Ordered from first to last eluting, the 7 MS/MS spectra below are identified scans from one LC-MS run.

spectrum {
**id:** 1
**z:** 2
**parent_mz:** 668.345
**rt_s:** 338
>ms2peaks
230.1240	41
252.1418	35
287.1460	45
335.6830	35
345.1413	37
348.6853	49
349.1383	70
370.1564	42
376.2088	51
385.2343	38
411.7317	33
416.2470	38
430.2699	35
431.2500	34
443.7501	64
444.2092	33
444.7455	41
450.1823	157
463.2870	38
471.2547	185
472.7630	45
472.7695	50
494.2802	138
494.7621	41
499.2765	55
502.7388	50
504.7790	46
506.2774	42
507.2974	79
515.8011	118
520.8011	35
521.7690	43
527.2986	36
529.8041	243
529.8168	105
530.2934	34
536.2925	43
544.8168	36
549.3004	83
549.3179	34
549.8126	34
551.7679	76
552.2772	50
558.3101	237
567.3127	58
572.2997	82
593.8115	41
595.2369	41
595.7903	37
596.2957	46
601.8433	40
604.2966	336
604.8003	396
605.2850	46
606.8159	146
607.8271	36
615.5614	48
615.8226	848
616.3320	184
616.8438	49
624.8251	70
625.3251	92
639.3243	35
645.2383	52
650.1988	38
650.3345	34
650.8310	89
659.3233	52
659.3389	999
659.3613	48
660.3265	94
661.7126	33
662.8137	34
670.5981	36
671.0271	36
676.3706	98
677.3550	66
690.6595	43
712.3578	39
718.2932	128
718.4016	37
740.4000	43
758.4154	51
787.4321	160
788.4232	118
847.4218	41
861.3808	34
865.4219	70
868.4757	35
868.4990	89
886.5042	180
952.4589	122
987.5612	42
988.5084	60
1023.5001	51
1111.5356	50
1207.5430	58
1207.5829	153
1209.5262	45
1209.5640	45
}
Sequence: KPSASTSKVTAGDS
Probability correct: 99%
Other contenders: -
Modifications: none | Elemental formula: C54H94N16O23 | Calculated mass: 1334.6678 Da | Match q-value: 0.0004
Peaks accounted for:
y4+: 349.1383
y5+: 450.1823
y7+: 677.3550
y9+: 865.4219
y10+: 952.4589
y11+: 1023.5001
y13+: 1207.5829
y13++: 604.2966
b5+: 471.2547
b6+: 572.2997
b7+: 659.3389
b8+: 787.4321
b9+: 886.5042
b9++: 443.7501
b10+: 987.5612
b10++: 494.2802
b11++: 529.8041
b12++: 558.3101
b13++: 615.8226
y7-NH3+: 660.3265
y9-H2O+: 847.4218
y13-NH3++: 595.7903
b9-H2O+: 868.4990
b12-H2O++: 549.3004
b13-H2O++: 606.8159
int TAGD: 345.1413
int PSAST: 444.2092
y13-NH3++ isotope: 596.2957
y13++ isotope: 604.8003

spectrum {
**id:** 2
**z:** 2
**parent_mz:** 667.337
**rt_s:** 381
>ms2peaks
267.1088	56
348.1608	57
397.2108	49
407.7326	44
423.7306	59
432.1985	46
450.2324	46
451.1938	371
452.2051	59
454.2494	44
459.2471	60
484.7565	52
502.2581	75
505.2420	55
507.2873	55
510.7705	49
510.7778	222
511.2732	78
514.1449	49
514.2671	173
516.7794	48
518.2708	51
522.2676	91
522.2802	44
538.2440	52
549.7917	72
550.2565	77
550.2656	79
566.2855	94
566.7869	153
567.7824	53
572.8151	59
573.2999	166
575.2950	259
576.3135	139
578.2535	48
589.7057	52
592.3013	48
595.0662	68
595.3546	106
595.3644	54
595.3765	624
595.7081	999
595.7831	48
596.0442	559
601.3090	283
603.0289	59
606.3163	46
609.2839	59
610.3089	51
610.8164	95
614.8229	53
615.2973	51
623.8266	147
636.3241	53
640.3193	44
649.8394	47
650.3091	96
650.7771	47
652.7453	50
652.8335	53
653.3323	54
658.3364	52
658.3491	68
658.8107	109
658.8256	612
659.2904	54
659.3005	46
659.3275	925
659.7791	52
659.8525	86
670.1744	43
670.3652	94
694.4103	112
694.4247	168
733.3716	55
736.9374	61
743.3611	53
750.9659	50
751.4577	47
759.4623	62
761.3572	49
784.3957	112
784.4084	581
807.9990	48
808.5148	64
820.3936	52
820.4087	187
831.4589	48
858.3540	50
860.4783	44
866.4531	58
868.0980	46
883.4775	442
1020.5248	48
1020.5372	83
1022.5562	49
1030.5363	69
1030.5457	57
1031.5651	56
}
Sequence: SPEHVNRPINGN
Probability correct: 99%
Other contenders: -
Modifications: none | Elemental formula: C55H88N20O19 | Calculated mass: 1332.6535 Da | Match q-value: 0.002
Peaks accounted for:
y5+: 514.2671
y6+: 670.3652
y7+: 784.4084
y8+: 883.4775
y9+: 1020.5372
y9++: 510.7705
y10++: 575.2950
b4+: 451.1938
b5+: 550.2656
b7+: 820.4087
b9+: 1030.5457
b11++: 601.3090
y6-NH3+: 653.3323
y8-NH3+: 866.4531
y9-NH3++: 502.2581
y10-H2O++: 566.2855
b8-H2O++: 450.2324
b11-H2O++: 592.3013
a5+: 522.2676
prec-H2O++: 658.3364
prec-NH3++: 658.8256
int PEHVNR: 733.3716
prec-NH3++ isotope: 659.3275

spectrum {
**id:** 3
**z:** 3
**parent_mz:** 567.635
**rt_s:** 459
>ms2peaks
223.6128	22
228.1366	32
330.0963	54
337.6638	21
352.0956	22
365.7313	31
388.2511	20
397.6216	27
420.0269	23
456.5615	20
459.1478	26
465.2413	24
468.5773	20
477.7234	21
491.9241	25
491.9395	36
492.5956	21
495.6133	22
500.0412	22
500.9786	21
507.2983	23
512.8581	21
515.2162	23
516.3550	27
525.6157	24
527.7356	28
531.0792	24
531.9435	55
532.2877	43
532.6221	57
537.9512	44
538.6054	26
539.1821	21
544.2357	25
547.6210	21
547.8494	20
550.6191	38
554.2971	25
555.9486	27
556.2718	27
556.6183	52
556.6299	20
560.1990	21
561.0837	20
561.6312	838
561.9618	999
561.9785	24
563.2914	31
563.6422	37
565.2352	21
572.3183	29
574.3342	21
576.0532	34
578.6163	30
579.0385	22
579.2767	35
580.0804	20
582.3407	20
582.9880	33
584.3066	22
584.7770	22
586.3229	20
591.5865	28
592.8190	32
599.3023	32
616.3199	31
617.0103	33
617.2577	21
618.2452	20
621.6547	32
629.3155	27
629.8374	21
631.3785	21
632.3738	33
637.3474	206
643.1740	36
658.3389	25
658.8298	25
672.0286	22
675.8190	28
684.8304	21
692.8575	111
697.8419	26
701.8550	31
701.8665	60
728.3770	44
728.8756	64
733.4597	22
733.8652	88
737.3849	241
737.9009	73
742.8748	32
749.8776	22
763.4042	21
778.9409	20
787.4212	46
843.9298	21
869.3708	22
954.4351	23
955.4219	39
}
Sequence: QVAEGNKEDVDKAVKA
Probability correct: 90%
Other contenders: -
Modifications: none | Elemental formula: C71H121N21O27 | Calculated mass: 1699.8741 Da | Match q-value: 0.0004
Peaks accounted for:
y4+: 388.2511
y5+: 516.3550
y6+: 631.3785
y7++: 365.7313
y12++: 637.3474
y13++: 701.8665
y14++: 737.3849
y14+++: 491.9241
b2+: 228.1366
y13-H2O++: 692.8575
y14-H2O++: 728.3770
y14-NH3++: 728.8756
b9-NH3+: 954.4351
b9-NH3++: 477.7234
b14-NH3++: 733.8652
prec-H2O+++: 561.6312
prec-NH3+++: 561.9618

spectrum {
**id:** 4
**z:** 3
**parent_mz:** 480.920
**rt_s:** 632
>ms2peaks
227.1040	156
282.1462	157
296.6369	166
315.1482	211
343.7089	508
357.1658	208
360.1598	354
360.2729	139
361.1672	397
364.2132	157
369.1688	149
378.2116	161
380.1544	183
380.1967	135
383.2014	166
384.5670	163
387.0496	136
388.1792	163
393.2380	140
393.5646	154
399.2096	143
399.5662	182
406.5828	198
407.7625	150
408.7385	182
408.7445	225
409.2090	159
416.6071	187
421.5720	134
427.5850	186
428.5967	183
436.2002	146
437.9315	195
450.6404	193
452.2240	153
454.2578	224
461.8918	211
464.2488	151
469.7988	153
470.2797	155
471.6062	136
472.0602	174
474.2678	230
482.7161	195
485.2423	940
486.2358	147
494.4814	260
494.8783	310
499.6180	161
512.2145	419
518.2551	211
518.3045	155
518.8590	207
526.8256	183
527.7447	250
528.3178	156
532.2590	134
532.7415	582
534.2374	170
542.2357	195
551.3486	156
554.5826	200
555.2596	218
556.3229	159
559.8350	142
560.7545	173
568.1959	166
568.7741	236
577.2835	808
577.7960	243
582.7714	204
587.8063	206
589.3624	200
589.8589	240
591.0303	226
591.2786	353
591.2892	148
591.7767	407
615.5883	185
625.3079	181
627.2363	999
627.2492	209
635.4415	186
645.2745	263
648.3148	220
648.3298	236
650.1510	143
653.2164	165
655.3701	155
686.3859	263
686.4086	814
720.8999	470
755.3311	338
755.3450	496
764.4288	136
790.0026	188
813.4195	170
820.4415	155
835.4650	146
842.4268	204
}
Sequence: [-17.0265]-QREDDKPETVIK
Probability correct: 85%
Other contenders: -
Modifications: cyclisation to pyroglutamate on the N-terminus | Elemental formula: C61H101N17O23 | Calculated mass: 1439.7256 Da | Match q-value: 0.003
Peaks accounted for:
y5+: 589.3624
y6+: 686.4086
y6++: 343.7089
y7++: 407.7625
b4+: 512.2145
b5+: 627.2363
b6+: 755.3311
b10++: 591.2786
b3-NH3+: 380.1544
b6-H2O++: 369.1688
b9-H2O++: 532.7415
b10-NH3++: 582.7714
b10++ isotope: 591.7767

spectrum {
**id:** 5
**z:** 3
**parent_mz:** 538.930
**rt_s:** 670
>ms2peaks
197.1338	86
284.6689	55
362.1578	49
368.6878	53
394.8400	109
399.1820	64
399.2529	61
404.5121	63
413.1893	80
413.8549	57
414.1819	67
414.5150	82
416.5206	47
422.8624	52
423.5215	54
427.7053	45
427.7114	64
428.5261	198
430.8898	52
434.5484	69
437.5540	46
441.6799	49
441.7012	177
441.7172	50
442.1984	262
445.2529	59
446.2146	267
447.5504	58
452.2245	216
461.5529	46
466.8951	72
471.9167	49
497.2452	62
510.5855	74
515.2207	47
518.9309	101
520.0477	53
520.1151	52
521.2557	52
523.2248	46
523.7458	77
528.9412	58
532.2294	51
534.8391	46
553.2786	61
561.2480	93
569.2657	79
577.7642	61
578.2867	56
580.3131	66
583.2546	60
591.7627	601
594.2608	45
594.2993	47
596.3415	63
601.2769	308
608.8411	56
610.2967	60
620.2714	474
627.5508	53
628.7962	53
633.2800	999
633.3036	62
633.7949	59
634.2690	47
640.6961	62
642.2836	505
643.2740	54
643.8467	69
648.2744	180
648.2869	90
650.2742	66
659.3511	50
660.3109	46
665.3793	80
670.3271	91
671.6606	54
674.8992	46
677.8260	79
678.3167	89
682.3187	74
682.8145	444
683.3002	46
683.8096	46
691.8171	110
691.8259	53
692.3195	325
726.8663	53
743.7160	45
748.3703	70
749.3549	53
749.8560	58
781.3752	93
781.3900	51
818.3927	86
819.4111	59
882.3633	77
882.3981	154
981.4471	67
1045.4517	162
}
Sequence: RAM[+15.9949]ADSPHYHTVLT
Probability correct: 99%
Other contenders: -
Modifications: oxidation on M3 | Elemental formula: C69H107N21O22S | Calculated mass: 1613.7620 Da | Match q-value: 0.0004
Peaks accounted for:
b4+: 446.2146
b5+: 561.2480
b6+: 648.2744
b8+: 882.3981
b8++: 441.7012
b9+: 1045.4517
b9++: 523.2248
b10++: 591.7627
b11++: 642.2836
b12++: 691.8171
b13++: 748.3703
b5-CH4SO+: 497.2452
b8-CH4SO+: 818.3927
b10-NH3++: 583.2546
b11-H2O++: 633.2800
b12-H2O++: 682.8145
b12-NH3++: 683.3002

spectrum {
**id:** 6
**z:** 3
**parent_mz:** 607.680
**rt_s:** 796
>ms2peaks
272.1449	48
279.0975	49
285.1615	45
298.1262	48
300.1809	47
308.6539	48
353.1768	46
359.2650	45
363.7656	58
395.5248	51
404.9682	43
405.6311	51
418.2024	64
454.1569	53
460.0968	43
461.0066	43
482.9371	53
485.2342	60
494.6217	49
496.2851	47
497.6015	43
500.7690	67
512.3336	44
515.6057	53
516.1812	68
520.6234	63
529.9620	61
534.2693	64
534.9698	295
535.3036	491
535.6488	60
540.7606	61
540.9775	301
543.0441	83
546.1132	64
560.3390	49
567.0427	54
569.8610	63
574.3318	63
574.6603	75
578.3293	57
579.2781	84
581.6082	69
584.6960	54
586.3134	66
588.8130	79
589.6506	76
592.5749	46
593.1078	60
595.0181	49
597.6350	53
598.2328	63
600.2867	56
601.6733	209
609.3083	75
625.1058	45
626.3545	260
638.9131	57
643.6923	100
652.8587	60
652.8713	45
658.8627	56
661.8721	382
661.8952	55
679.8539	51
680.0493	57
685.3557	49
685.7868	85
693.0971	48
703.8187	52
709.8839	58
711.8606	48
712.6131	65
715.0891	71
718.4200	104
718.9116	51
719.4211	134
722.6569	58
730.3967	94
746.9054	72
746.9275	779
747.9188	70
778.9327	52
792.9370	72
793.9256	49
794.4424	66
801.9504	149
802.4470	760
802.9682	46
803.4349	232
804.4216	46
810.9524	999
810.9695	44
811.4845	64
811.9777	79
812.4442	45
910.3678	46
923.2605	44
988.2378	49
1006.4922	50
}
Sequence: TVQGIADDYDKKKLVK
Probability correct: 90%
Other contenders: -
Modifications: none | Elemental formula: C81H137N21O26 | Calculated mass: 1820.0044 Da | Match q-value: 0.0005
Peaks accounted for:
y3+: 359.2650
y10++: 626.3545
y11++: 661.8721
y12++: 718.4200
y13++: 746.9275
y14++: 810.9524
b7+: 685.3557
y6-NH3++: 363.7656
y11-H2O++: 652.8713
y14-H2O++: 801.9504
y14-NH3++: 802.4470
prec-H2O+++: 601.6733

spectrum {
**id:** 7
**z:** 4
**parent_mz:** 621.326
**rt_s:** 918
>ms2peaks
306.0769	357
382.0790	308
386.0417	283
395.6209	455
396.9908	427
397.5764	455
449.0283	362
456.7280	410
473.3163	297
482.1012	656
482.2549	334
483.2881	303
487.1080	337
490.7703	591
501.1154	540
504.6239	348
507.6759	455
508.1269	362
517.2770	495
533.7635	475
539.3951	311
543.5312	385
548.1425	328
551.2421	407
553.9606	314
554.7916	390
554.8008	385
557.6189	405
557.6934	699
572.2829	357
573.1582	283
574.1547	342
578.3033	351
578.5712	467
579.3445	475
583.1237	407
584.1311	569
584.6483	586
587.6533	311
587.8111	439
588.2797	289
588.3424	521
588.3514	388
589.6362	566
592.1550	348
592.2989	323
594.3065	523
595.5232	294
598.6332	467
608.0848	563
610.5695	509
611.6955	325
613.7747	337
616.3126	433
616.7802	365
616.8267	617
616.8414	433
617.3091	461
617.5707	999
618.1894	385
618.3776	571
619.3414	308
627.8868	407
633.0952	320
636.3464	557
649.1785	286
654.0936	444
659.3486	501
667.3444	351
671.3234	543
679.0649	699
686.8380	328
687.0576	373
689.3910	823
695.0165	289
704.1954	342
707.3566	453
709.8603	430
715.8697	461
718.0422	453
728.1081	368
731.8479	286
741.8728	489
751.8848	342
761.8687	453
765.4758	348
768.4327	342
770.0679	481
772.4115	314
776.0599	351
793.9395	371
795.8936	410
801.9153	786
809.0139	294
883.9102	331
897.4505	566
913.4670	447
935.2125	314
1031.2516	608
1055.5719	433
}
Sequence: SVQLMERRMDKAGQYTDKGLR
Probability correct: 90%
Other contenders: -
Modifications: none | Elemental formula: C103H176N34O33S2 | Calculated mass: 2481.2580 Da | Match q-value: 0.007
Peaks accounted for:
y4+: 473.3163
y5+: 588.3424
y6+: 689.3910
y8++: 490.7703
y10++: 554.7916
y13++: 741.8728
b13++: 751.8848
b15++: 897.4505
b15+++: 598.6332
b20+++: 770.0679
y8-NH3++: 482.2549
y12-H2O++: 667.3444
prec-H2O++++: 616.8267

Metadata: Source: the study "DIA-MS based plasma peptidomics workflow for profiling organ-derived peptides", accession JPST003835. Organism(s): Mus musculus. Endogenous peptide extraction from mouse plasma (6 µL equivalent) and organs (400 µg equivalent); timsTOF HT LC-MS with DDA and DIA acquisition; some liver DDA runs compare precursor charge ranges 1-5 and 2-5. Sample details: material: liver; extract: endogenous peptide extract. Enzyme: none (no digestion step). What were the spectra measured on? timsTOF HT.